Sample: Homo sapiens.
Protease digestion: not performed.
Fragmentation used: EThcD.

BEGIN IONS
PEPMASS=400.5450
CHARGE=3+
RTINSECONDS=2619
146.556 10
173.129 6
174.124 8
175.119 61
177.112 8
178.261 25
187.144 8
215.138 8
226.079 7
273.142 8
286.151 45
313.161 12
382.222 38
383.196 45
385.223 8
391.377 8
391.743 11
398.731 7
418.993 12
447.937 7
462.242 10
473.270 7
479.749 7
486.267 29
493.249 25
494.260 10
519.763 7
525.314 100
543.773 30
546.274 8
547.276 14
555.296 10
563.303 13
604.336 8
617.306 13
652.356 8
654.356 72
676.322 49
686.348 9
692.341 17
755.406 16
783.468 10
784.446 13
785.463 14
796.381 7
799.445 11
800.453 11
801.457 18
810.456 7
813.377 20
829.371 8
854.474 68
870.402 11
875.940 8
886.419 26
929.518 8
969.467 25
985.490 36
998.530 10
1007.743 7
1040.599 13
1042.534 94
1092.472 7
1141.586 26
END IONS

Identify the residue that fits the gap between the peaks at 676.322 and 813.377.
The gap comes to 137.055. The residue that fits is histidine (H), residue mass 137.059.

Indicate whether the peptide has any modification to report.
No.

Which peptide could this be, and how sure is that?
#1 ITVGHETVMGR: very high

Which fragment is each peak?
175.119 -> y1, 187.144 -> a2, 215.138 -> b2, 493.249 -> y9^2+, 525.314 -> c5, 543.773 -> y10^2+, 546.274 -> y5-NH3, 547.276 -> z5, 563.303 -> y5, 654.356 -> c6, 676.322 -> z6, 692.341 -> y6, 755.406 -> c7, 813.377 -> z7, 854.474 -> c8, 870.402 -> z8, 886.419 -> y8, 969.467 -> z9, 985.490 -> y9, 1042.534 -> c10

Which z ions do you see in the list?
z5, z6, z7, z8 and z9.

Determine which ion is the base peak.
The identity of the m/z 525.314 peak is c5: the first 5 residues (ITVGH), charge 1+.

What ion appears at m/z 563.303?
m/z 563.303 is y5: the last 5 residues (TVMGR), charge 1+.

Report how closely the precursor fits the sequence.
Against the calculated m/z of 400.5449, the error is +0.3 ppm.